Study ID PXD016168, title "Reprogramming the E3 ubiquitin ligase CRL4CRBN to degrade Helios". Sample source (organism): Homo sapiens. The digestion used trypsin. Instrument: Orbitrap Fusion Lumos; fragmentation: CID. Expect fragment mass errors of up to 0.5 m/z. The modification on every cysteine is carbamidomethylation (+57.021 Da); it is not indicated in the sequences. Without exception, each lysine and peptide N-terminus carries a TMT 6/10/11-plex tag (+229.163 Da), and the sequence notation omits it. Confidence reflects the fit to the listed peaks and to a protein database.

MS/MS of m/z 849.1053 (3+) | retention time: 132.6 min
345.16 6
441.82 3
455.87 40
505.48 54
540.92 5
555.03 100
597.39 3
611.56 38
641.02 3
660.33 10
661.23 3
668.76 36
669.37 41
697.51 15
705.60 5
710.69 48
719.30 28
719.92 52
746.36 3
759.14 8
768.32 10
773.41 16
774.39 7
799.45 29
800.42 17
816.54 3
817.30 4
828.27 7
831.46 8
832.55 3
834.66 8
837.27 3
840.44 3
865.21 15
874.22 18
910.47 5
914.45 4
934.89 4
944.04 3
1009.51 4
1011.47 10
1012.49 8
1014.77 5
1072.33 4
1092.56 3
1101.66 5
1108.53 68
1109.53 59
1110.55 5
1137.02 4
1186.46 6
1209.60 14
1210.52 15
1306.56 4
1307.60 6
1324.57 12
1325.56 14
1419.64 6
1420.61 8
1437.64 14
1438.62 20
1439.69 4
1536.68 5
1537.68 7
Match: N[Deamidated]GEEIHVVLDTPPDPALDEVR, good, 85%
Mods: deamidation on N1; Formula: C108[13C]4H178N27[15N]O39; Theoretical neutral mass: 2544.2911 Da; Matched intensity: 60%; Bonds covered: 11 of 20; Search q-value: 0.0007; Protein: Phosphatidylinositol 4,5-bisphosphate 3-kinase catalytic subunit gamma isoform (PIK3CG, P48736); Protein's organism: Homo sapiens; Neutral mass: 2544.294 Da; Order taken from the database: G2-I5, V8-L9, T11-P12, P15-L17, D18-E19, V20-R21
Annotated peaks:
- b(1), 345.16
- b(6)++, 455.87
- b(7)++, 505.48
- y(10)++ or b(8)++, 555.03
- b(9)++, 611.56
- b(10)++, 668.76
- y(13)++ or b(11)++, 719.30
- b(12)-H2O++, 759.14
- b(12)++, 768.32
- b(5), 773.41
- b(5) isotope, 774.39
- y(7), 799.45
- y(7) isotope, 800.42
- b(13)++, 816.54
- b(14)-H2O++ or b(14)-NH3++, 865.21
- b(14)++, 874.22
- b(6), 910.47
- y(8), 914.45
- b(7), 1009.51
- y(9), 1011.47
- y(9) isotope, 1012.49
- b(17)++, 1014.77
- y(10) or b(8), 1108.53
- b(19)++, 1137.02
- y(11), 1209.60
- y(12)-H2O, 1306.56
- y(12)-NH3, 1307.60
- y(12), 1324.57
- y(13) or b(11), 1437.64
- y(14), 1536.68